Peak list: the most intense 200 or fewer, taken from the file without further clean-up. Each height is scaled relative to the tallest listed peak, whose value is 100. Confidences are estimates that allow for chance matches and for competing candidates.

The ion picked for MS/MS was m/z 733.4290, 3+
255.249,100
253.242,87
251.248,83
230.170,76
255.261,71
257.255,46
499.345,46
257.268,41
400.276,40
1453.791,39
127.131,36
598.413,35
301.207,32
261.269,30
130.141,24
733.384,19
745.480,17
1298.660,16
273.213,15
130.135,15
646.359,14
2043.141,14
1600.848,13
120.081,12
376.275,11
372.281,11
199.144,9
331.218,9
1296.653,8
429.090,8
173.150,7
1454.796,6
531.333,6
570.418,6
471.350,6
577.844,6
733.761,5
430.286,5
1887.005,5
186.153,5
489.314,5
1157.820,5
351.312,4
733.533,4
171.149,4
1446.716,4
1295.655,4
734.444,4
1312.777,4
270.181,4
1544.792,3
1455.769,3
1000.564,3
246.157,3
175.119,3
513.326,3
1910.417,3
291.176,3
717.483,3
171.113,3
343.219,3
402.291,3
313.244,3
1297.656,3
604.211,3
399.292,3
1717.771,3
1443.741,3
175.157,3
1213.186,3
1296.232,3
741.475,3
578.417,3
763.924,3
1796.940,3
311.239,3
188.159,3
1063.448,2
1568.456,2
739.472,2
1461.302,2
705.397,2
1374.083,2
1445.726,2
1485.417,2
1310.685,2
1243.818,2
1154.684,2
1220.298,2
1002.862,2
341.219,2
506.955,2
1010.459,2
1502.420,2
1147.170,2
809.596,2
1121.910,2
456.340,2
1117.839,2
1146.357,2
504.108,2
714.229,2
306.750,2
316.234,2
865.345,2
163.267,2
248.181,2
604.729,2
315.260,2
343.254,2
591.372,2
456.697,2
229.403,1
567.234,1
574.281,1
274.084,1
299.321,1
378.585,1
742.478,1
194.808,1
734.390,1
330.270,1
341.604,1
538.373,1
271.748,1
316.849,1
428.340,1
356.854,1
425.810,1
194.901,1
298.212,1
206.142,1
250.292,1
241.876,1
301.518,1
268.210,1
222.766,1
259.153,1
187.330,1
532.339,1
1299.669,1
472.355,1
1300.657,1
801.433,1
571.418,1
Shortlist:
1. [TMT6plex]-AVVVFPSDEEYK[TMT6plex]K[TMT6plex] (near certain)
Formula: C94[13C]12H167N18[15N]3O28; Monoisotopic mass: 2197.2603 Da; Precursor mass error: +2.2 ppm; Share of listed intensity explained: 36%; Cleavages seen: 8 of 12; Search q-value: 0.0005; Precursor neutral mass: 2197.265 Da; Residues the ladder does not order: P6-D8, E10-K12
Peaks accounted for: 120.081 Imm-F | 127.131 reporter | 130.135 reporter | 130.141 reporter | 230.170 whole tag | 273.213 a(1) | 298.212 internal VVV | 301.207 b(1) | 372.281 a(2) | 376.275 y(1) | 400.276 b(2) | 471.350 a(3) | 472.355 a(3) M+1 | 499.345 b(3) | 513.326 y(4)^2 | 570.418 a(4) | 571.418 a(4) M+1 | 577.844 y(5)^2 | 598.413 b(4) | 717.483 a(5) | 745.480 b(5) | 1154.684 y(5) | 1453.791 y(8) | 1454.796 y(8) M+1 | 1600.848 y(9)

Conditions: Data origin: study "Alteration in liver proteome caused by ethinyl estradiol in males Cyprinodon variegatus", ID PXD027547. Sample: Cyprinodon variegatus. The sample: run type: fraction series; material: liver; sex: male; TMT mix: 5 ethinyl estradiol 100 ng/L pools and 5 solvent control (DMSO) pools; time: 7 days exposure. Digested with trypsin. Run on LTQ Orbitrap Elite.